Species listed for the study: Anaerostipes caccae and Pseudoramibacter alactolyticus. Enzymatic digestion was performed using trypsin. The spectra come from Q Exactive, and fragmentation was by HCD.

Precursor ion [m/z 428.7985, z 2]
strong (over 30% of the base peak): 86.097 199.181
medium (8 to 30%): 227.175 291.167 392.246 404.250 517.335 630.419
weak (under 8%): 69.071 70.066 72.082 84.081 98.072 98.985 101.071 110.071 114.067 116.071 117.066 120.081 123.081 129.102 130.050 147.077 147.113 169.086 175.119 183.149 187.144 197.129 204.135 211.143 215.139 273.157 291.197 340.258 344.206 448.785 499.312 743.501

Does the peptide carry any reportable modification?
No, there is none to report.

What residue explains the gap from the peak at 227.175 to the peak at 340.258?
Spacing 113.083 -> leucine or isoleucine (L/I), residue mass 113.084.

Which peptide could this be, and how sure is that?
#1 ILLIISGK	99%

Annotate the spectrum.
147.113 is y1, 204.135 is y2, 291.167 is y3, 404.250 is y4, 517.335 is y5, 630.419 is y6, 743.501 is y7, 227.175 is b2, 340.258 is b3, 129.102 is y1-18, 273.157 is y3-18, 199.181 is a2, 84.081 is immonium K-17, 86.097 is immonium L/I

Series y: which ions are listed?
y1, y2, y3, y4, y5, y6 and y7.

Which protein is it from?
Glucosamine-6-phosphate deaminase (nagB, B0MGE9, Anaerostipes caccae), residues 210 to 217.

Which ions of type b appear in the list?
b2 and b3.